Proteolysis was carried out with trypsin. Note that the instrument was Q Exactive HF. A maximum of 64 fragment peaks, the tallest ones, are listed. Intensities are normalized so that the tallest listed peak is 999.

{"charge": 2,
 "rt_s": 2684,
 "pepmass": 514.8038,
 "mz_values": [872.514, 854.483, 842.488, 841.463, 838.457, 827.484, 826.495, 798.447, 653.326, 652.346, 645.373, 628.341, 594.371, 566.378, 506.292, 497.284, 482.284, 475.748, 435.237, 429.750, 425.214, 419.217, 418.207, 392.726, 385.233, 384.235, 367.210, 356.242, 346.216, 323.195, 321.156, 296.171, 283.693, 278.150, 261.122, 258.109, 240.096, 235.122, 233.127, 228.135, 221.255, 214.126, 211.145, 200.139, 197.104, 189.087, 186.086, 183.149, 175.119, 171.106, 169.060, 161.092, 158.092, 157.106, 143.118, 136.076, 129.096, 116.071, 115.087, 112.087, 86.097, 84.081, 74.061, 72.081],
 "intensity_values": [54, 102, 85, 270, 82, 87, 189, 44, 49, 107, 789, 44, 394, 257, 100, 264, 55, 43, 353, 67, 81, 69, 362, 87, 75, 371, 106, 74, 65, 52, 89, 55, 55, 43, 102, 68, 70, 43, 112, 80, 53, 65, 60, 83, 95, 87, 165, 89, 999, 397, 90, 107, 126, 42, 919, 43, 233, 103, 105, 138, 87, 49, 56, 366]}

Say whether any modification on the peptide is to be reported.
No, nothing to report.

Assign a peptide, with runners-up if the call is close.
AVGRPIPYR
Probability correct: 0.99

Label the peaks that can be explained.
175.119 [y_1+], 143.118 [a_2+], 645.373 [y_5+], 594.371 [b_6+], 384.235 [b_4+], 72.081 [imm. V], 418.207 [y_3-NH3+], 435.237 [y_3+], 841.463 [y_7-NH3+], 566.378 [a_6+], 826.495 [a_8+], 112.087 [imm. R-NH3], 158.092 [y_1-NH3+], 233.127 [internal PY-CO], 367.210 [b_4-NH3+], 261.122 [internal PY], 854.483 [b_8+], 506.292 [p-NH3++], 321.156 [y_2-NH3+], 183.149 [internal PI-CO], 392.726 [y_6-NH3++], 86.097 [imm. L/I], 200.139 [a_3+], 228.135 [b_3+], 356.242 [a_4+], 429.750 [y_7++], 346.216 [b_7++], 211.145 [internal PI], 628.341 [y_5-NH3+], 136.076 [imm. Y]

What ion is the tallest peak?
m/z 175.119 is assigned as y_1+, that is, the last residue (R), charge 1+.

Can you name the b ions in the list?
b3, b4, b6, b7 and b8.